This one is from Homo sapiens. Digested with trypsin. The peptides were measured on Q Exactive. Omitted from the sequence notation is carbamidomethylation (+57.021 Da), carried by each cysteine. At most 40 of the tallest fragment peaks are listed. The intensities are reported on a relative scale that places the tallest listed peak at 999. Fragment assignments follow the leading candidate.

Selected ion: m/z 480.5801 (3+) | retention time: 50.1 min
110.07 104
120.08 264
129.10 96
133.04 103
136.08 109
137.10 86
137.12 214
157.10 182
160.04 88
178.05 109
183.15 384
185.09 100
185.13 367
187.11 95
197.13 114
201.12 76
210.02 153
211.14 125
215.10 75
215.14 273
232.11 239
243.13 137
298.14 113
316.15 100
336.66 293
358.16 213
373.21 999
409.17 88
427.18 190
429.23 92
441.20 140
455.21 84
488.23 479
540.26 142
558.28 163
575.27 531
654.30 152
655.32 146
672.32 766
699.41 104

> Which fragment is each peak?
157.10,int. PS-CO
183.15,int. PI-CO
185.09,int. PS
185.13,y_1
187.11,y_3^2+
201.12,int. VT
211.14,int. PI
215.10,int. DV
215.14,a_2
243.13,b_2
298.14,int. DVT-H2O
316.15,int. DVT
336.66,y_6^2+
358.16,b_3
373.21,y_3
488.23,y_4
540.26,b_5-H2O
558.28,b_5
575.27,y_5
654.30,y_6-H2O
672.32,y_6

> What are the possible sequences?
IEDVTPIPSDSTR[Label:13C(6)15N(4)]
Confidence in the match: 0.99

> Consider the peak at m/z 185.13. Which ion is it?
That peak, m/z 185.13, is y_1: the last residue (R), charge 1+.

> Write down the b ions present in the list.
b2, b3 and b5.